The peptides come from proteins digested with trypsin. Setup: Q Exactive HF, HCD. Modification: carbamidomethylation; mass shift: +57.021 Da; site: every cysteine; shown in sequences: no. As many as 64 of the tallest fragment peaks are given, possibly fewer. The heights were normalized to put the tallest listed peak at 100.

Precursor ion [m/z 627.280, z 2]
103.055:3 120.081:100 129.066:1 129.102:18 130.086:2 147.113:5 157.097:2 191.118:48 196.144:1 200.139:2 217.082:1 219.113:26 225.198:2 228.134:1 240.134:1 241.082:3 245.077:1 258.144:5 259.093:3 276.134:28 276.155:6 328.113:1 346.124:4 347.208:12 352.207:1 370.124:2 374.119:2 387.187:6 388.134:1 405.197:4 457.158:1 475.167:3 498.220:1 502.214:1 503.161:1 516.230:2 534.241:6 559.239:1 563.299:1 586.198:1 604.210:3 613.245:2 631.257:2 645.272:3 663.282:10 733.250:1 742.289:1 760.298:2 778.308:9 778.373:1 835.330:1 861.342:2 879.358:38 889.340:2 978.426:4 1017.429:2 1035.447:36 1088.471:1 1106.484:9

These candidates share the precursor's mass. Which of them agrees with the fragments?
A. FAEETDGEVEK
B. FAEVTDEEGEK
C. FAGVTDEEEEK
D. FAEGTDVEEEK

Best fit: C

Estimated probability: 99%
Labelled peaks:
- immonium F, 120.08
- internal AG, 129.07
- y1-H2O+, 129.10
- y1-NH3+, 130.09
- y1+, 147.11
- internal GV, 157.10
- a2+, 191.12
- internal TD, 217.08
- b2+, 219.11
- internal AGV, 228.13
- internal EE-H2O, 241.08
- internal DE, 245.08
- y2-H2O+, 258.14
- internal EE, 259.09
- b3+, 276.13
- y2+, 276.16
- internal TDE-H2O, 328.11
- internal TDE, 346.12
- internal EEE-H2O, 370.12
- internal DEE, 374.12
- y3-H2O+, 387.19
- internal EEE, 388.13
- y3+, 405.20
- internal TDEE, 475.17
- internal DEEE, 503.16
- y4-H2O+, 516.23
- y4+, 534.24
- y5-H2O+, 645.27
- y5+, 663.28
- y6-H2O+, 760.30
- y6+, 778.31
- y7-H2O+, 861.34
- y7+, 879.36
- y8+, 978.43
- y9-H2O+, 1017.43
- y9+, 1035.45
- y10-H2O+, 1088.47
- y10+, 1106.48